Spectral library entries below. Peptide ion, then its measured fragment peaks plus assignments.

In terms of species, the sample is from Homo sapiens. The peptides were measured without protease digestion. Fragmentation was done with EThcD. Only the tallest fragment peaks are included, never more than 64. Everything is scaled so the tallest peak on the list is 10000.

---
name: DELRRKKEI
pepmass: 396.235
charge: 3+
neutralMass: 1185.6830
peaks:
  - [113.489, 214]
  - [130.185, 404]
  - [132.102, 287, "y1"]
  - [146.554, 1162]
  - [166.450, 324]
  - [178.247, 601]
  - [178.264, 1522]
  - [191.201, 485]
  - [247.573, 578]
  - [314.208, 1445]
  - [340.778, 527]
  - [357.893, 825, "y8+++"]
  - [380.897, 870]
  - [390.237, 706, "parent-H2O+++"]
  - [390.561, 700, "parent-NH3+++"]
  - [392.862, 532]
  - [407.264, 3268, "z6++"]
  - [430.243, 713]
  - [442.278, 3704]
  - [443.252, 1258]
  - [450.289, 723]
  - [463.808, 4735, "z7++"]
  - [471.791, 1682]
  - [472.293, 10000, "c7++"]
  - [485.303, 2071]
  - [498.820, 1952]
  - [501.313, 2640, "z4"]
  - [517.333, 777, "y4"]
  - [528.315, 1153]
  - [531.287, 6100, "c4"]
  - [536.815, 7512, "c8++"]
  - [537.315, 7761, "c8++ isotope"]
  - [538.303, 608]
  - [544.320, 621]
  - [556.318, 960]
  - [563.344, 2219]
  - [563.843, 3896]
  - [601.671, 572]
  - [643.380, 621]
  - [657.420, 5995, "z5"]
  - [673.432, 661, "y5"]
  - [687.391, 9783, "c5"]
  - [788.136, 642]
  - [812.528, 546]
  - [813.514, 1468, "z6"]
  - [814.523, 3182, "z6+H"]
  - [815.487, 9687, "c6"]
  - [926.590, 1189, "z7"]
  - [927.617, 4627]
  - [928.607, 2380]
  - [943.585, 3114, "c7"]
  - [944.592, 3289, "c7 isotope"]
  - [1012.605, 549]
  - [1018.151, 580]
  - [1030.595, 582]
  - [1056.650, 2891, "z8+H"]
  - [1057.632, 1396]
  - [1072.617, 1298, "c8"]
  - [1073.626, 1520, "c8 isotope"]
  - [1074.612, 731]
  - [1126.689, 980]
  - [1127.674, 1933]
  - [1128.662, 3343]
  - [1197.760, 663]
Probability: 99%